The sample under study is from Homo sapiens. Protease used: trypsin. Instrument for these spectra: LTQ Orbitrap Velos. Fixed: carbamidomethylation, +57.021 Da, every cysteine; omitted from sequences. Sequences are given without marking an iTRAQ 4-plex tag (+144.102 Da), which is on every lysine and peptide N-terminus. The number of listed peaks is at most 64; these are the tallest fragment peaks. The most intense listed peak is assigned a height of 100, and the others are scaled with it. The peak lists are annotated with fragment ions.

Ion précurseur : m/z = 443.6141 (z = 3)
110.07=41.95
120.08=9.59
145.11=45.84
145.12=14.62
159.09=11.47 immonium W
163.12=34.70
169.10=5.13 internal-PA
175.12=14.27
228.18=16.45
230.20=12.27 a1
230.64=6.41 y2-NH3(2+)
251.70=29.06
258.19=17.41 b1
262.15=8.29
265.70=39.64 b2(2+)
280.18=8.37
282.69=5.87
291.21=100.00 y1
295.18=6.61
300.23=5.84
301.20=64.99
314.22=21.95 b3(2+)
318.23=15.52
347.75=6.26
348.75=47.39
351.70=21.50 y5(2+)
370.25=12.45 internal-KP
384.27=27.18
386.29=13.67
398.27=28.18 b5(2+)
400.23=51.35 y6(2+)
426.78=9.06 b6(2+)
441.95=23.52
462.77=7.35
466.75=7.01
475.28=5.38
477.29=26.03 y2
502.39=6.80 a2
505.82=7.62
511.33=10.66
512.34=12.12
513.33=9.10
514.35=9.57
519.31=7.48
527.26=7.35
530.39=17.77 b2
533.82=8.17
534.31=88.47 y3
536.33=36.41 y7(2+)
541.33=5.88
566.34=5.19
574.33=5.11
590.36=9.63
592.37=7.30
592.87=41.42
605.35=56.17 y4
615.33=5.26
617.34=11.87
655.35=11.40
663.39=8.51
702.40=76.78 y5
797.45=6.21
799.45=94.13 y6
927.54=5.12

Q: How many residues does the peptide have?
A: The peptide has 8 residues.

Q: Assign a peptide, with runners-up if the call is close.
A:
- LKPPAGWK - 0.90

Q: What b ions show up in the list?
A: b1, b2, b3, b5 and b6.

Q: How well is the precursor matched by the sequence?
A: The calculated m/z equals 443.6187; accordingly, the error equals -10.3 ppm.